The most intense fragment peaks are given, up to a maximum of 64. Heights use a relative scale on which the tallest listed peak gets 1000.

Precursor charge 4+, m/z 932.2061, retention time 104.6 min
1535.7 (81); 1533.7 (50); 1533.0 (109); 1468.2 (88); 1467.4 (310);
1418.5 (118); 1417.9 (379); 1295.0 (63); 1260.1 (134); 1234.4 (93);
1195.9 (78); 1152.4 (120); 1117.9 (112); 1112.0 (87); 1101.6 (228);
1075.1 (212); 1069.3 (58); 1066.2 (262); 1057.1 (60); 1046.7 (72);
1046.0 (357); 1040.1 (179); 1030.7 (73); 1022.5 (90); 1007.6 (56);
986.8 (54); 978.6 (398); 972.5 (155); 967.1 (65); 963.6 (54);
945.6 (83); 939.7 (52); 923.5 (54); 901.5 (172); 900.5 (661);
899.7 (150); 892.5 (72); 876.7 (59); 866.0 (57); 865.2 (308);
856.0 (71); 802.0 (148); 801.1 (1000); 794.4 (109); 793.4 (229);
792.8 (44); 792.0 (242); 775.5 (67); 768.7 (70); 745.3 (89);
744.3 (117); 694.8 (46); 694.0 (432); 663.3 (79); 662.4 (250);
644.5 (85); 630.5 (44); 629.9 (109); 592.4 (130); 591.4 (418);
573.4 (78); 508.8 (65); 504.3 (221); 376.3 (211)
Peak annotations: [(376.3, "y1"), (504.3, "y2"), (591.4, "y3"), (662.4, "y4"), (793.4, "y5"), (892.5, "y6"), (1007.6, "y7"), (508.8, "b7^2+"), (629.9, "b9^2+"), (694.0, "b10^2+"), (744.3, "b11^2+"), (801.1, "b12^2+"), (865.2, "b13^2+"), (1030.7, "b16^2+"), (1066.2, "b17^2+"), (1101.6, "b18^2+"), (1152.4, "b19^2+"), (1260.1, "b21^2+"), (1417.9, "b24^2+"), (1467.4, "b25^2+"), (1533.0, "b26^2+"), (775.5, "y5-H2O"), (1057.1, "b17-H2O^2+"), (592.4, "y3 isotope"), (663.3, "y4 isotope"), (794.4, "y5 isotope")]
Possible peptides:
1) [+229.1629]-DRPSESDELQTIQEDSAATSESLDVMASQK[+229.1629] (confidence 99%)
Cleavages seen: 18 of 29
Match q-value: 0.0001
Protein match: Myelin basic protein (MBP, P02686)
Position in protein: 109-138
Neutral mass: 3724.795 Da

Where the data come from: Sampled organism(s): Homo sapiens. Recorded for this sample: fraction: 5. Proteolysis was carried out with trypsin. Note that the data were acquired on Orbitrap Fusion Lumos with CID fragmentation. Fragment tolerance: 0.5 m/z.